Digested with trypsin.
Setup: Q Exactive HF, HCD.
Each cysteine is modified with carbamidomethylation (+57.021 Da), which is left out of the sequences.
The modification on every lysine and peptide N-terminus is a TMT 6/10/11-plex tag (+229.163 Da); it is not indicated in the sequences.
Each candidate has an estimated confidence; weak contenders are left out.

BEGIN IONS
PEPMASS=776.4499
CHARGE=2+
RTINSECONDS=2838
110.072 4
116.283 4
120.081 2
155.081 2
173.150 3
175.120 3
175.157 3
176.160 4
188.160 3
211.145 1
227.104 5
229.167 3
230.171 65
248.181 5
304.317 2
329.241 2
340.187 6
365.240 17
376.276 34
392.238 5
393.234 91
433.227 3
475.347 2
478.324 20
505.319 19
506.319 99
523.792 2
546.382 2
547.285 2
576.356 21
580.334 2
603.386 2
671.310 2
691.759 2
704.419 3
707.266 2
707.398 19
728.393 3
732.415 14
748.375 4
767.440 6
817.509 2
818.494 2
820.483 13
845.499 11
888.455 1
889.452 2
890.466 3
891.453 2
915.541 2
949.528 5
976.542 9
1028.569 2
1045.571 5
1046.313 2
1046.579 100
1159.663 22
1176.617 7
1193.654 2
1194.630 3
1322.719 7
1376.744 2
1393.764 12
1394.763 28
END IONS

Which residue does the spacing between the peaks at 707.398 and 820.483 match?
Gap of 113.085 observed, consistent with residue mass 113.084 for leucine or isoleucine (L/I).

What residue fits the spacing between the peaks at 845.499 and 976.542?
The residue mass of methionine (M) is 131.040, which matches the gap of 131.043.

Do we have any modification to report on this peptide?
No, none to report.

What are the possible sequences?
YLPELMAEK
Match confidence: 99%

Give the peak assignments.
376.276 = y1+, 505.319 = y2+, 576.356 = y3+, 707.398 = y4+, 820.483 = y5+, 949.528 = y6+, 1046.579 = y7+, 523.792 = y7++, 1159.663 = y8+, 580.334 = y8++, 393.234 = b1+, 506.319 = b2+, 732.415 = b4+, 845.499 = b5+, 976.542 = b6+, 1176.617 = b8+, 1028.569 = y7-H2O+, 365.240 = a1+, 478.324 = a2+, 704.419 = a4+, 817.509 = a5+, 767.440 = precursor-H2O++, 211.145 = int. LP, 227.104 = int. PE, 340.187 = int. LPE, 671.310 = int. PELMAE, 230.171 = whole tag